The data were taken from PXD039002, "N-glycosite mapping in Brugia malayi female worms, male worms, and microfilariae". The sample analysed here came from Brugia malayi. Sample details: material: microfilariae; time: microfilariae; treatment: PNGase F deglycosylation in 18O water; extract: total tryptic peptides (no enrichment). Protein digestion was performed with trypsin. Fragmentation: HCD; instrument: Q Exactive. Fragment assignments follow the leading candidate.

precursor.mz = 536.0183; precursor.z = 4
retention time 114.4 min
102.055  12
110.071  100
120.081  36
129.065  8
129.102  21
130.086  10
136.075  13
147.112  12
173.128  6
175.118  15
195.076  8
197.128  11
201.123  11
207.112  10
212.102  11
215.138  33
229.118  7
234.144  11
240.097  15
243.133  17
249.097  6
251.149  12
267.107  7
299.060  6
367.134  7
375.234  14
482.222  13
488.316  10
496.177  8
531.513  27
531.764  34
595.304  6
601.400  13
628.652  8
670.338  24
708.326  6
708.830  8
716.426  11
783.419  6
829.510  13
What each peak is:
m/z 147.112: y1
m/z 234.144: y2
m/z 670.338: y6
m/z 783.419: y7
m/z 708.326: y12^2+
m/z 628.652: y16^3+
m/z 129.102: y1-18
m/z 130.086: y1-17
m/z 240.097: b2-18
m/z 482.222: b4-18
m/z 595.304: b5-18
m/z 531.513: precursor-18^4+
m/z 531.764: precursor-17^4+
m/z 173.128: int(IS-28)
m/z 201.123: int(IS)
m/z 249.097: int(EH-18)
m/z 251.149: int(LH)
m/z 267.107: int(EH)
m/z 367.134: int(HND)
m/z 496.177: int(HNDE)
m/z 102.055: E immonium
m/z 110.071: H immonium
m/z 120.081: F immonium
m/z 708.830: y12^2+ isotope
Ranking:
* QELEILHNDEHISFTTSK (confidence 90%)
Modifications: none; Intensity explained: 67%; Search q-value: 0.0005; Taxon: Brugia malayi
Likely interfering peptide: ELLDLISLR (2+), giving y1 175.118, b2 243.133, y3 375.234, y4 488.316, y5 601.400, y6 716.426, y7 829.510